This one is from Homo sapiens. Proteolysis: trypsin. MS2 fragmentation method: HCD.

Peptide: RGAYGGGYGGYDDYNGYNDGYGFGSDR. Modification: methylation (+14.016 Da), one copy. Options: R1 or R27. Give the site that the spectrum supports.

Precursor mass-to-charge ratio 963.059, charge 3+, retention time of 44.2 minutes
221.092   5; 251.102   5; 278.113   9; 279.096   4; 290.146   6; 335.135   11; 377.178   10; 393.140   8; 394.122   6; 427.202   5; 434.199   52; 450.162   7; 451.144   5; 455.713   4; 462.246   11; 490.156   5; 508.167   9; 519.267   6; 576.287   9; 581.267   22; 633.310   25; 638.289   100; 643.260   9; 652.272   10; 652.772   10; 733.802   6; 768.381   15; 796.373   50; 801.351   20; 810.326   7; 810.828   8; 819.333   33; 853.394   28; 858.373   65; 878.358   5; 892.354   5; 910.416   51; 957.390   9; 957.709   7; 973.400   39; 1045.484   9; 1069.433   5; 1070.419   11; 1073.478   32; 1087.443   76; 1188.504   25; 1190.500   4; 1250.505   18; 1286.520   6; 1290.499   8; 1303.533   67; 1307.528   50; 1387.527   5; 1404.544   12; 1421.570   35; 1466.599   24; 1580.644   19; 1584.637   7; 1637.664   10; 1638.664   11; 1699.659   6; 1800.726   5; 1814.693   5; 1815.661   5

A fit to y6 at 638.289, y8 at 858.373 and y10 at 1087.443 is obtained with R1 and not with R27. Assigned site R1: R[+14.0157]GAYGGGYGGYDDYNGYNDGYGFGSDR.

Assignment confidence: 99%
Interpreted peaks: 638.289 (y6) | 1087.443 (y10) | 1303.533 (b13) | 858.373 (y8) | 434.199 (y4) | 910.416 (b10) | 1307.528 (y12) | 796.373 (b8) | 973.400 (y9) | 1421.570 (y13) | 819.333 (b16^2+) | 1073.478 (b11) | 853.394 (b9) | 1188.504 (b12) | 633.310 (b7) | 1466.599 (b14) | 581.267 (y5) | 801.351 (y7) | 1580.644 (b15) | 1250.505 (y11) | 768.381 (a8) | 1404.544 (y13-NH3) | 462.246 (b4) | 1070.419 (y10-NH3) | 1638.664 (b16 isotope) | 335.135 (internal YNG) | 652.772 (b13^2+ isotope) | 377.178 (y3) | 1637.664 (b16) | 652.272 (b13^2+) | 957.390 (precursor-NH3^3+) | 1045.484 (a11) | 278.113 (internal YN) | 508.167 (internal DDYN) | 643.260 (b13-H2O^2+) | 576.287 (b6) | 1290.499 (y12-NH3) | 393.140 (internal DYN) | 810.828 (b16-NH3^2+) | 810.326 (b16-H2O^2+) | 1584.637 (y14) | 450.162 (internal DYNG) | 290.146 (y2) | 394.122 (internal YDD) | 519.267 (b5) | 1699.659 (y15) | 733.802 (b14^2+) | 427.202 (b9^2+) | 1814.693 (y16) | 221.092 (internal YG) | 1069.433 (y10-H2O) | 892.354 (b17-NH3^2+) | 251.102 (internal YD-CO) | 1800.726 (b17) | 451.144 (internal GYDD) | 279.096 (internal YD) | 455.713 (b10^2+)